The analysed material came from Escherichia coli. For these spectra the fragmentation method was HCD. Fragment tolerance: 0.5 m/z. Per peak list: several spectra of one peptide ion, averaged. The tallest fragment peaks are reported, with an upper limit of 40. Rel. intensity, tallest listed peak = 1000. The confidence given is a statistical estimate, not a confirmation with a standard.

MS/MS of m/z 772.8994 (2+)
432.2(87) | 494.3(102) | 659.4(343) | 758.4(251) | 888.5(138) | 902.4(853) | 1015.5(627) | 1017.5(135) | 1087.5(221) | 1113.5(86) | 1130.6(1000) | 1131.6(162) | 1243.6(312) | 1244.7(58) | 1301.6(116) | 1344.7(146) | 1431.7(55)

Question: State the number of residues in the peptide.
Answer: Its length is 14 residues.

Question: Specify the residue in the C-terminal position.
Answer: Arginine, written R.

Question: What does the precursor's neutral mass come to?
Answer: The neutral mass is 1543.784 Da, from (m/z − 1.00728) × 2.

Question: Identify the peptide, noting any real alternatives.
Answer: LSTLDLNEINAADR [99%]

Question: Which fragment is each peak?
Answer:
mz,ion
432.2,y4
659.4,y6 +IN
902.4,y8 +NE
1015.5,y9 +L
1130.6,y10 +D
1243.6,y11 +L
1344.7,y12 +T
1431.7,y13 +S
1113.5,b10
1131.6,y10 13C
1244.7,y11 13C

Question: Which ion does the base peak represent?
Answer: The identity of the m/z 1130.6 peak is y10: the last 10 residues (DLNEINAADR), charge 1+.

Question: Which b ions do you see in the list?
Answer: b10.

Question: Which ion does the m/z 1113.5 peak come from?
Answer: m/z 1113.5 = b10; the first 10 residues (LSTLDLNEIN), charge 1+.